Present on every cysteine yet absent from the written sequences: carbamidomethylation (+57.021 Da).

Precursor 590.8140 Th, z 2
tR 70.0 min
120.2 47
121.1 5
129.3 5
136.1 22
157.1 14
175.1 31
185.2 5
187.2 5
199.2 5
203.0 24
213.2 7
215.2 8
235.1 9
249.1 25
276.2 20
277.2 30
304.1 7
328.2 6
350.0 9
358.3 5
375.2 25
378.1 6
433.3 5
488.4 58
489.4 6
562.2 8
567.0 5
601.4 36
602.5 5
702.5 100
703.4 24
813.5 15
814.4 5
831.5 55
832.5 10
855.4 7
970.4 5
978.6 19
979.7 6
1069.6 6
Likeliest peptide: SDFETILVTR 99%
Modifications: none
Formula: C52H85N13O18
Monoisotopic mass: 1179.6136 Da
Bond coverage: 7 of 9
Taxon: Mycolicibacterium smegmatis
Precursor neutral mass: 1179.613 Da
Order not fixed by the main ion series: S1-D2, T9-R10
Peak labels: 276.2 is y2; 375.2 is y3; 488.4 is y4; 601.4 is y5; 702.5 is y6; 831.5 is y7; 978.6 is y8; 203.0 is b2; 350.0 is b3; 157.1 is y1-18; 358.3 is y3-17; 813.5 is y7-18; 185.2 is b2-18; 562.2 is b5-18; 175.1 is a2 or y1; 120.2 is imm. F; 489.4 is y4+i; 602.5 is y5+i; 703.4 is y6+i; 832.5 is y7+i; 979.7 is y8+i

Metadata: Organism of origin: Mycolicibacterium smegmatis. Conditions of this sample: material: whole cells; medium: Middlebrook 7H9; time: mid-exponential phase (OD600 0.8); genotype: wild type. Digestion of the proteins employed trypsin. Instrument: Orbitrap Fusion. Fragment masses are of low resolution, good to about 0.5 m/z.